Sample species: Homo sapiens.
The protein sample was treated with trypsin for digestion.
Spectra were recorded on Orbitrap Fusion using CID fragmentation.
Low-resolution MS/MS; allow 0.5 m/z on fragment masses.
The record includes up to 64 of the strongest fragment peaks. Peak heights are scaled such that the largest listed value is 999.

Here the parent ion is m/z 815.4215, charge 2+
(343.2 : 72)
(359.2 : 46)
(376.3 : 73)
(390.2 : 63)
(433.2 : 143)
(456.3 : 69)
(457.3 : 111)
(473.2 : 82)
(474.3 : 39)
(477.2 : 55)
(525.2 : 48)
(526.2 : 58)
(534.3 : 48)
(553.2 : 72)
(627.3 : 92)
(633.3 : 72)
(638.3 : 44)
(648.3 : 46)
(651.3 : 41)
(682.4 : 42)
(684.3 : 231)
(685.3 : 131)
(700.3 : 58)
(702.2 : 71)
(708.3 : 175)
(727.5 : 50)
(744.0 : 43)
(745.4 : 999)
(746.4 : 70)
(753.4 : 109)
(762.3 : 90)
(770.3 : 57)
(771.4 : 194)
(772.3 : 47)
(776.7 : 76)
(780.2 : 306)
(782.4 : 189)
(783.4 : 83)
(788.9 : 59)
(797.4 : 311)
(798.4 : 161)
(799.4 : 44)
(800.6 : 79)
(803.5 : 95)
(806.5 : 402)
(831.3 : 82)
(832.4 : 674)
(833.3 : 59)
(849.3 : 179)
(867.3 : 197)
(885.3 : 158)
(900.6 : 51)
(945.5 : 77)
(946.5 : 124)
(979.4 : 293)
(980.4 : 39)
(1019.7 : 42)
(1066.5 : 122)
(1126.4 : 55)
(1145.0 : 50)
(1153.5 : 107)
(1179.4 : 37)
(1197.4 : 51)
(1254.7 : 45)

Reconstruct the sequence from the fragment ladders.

A precursor at m/z 815.4215 with charge 2+ means a neutral mass of 1628.828 Da.

y series read C-terminus first; origin at water plus a proton (19.018):
y1 376.3: +357.3 = K(+229.16)
y2 433.2: +56.9 = G
y3 534.3: +101.1 = T
y4 648.3: +114.0 = N
y5 745.4: +97.1 = P
y6 832.4: +87.0 = S
y7 979.4: +147.0 = F
y8 1066.5: +87.1 = S
y9 1153.5: +87.0 = S
MH+ minus the last y ion: 476.3 = a gap, left open

The b series is read from the N-terminus and starts from a proton (1.007):
b 477.2: +476.2 = a gap, left open
b 651.3: +174.1 = a mass that would fit S + S
b 885.3: +234.0 = a gap that fits A + Y, or F + S, or H + P, or M(+15.99) + S (order open)
b 1197.4: +312.1 = a mass that would fit R + R
End of the b ladder to MH+ - H2O: 414.4 = a gap that fits G + K(+229.16) (order open)

These steps get as far as <476.2>SSFSPNTGK[TMT6plex], leaving the gaps open.

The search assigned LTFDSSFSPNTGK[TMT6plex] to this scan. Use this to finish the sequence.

LTFD accounts for the 476.2 gap (calc. 476.227).
Whole peptide: calculated 1628.825 Da, measured 1628.828.

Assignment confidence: 0.99
Fragment ions: y1-NH3 at 359.2; y1 at 376.3; y2 at 433.2; b4 at 477.2; y3 at 534.3; b6-H2O at 633.3; y4 at 648.3; b6 at 651.3; y11 2+ at 708.3; y5 at 745.4; y5 isotope at 746.4; a7 at 770.3; p-H2O 2+ at 806.5; y6 at 832.4; y6 isotope at 833.3; b8-H2O at 867.3; b8 at 885.3; y7 at 979.4; y7 isotope at 980.4; y8 at 1066.5; y9 at 1153.5; b11-H2O at 1179.4; b11 at 1197.4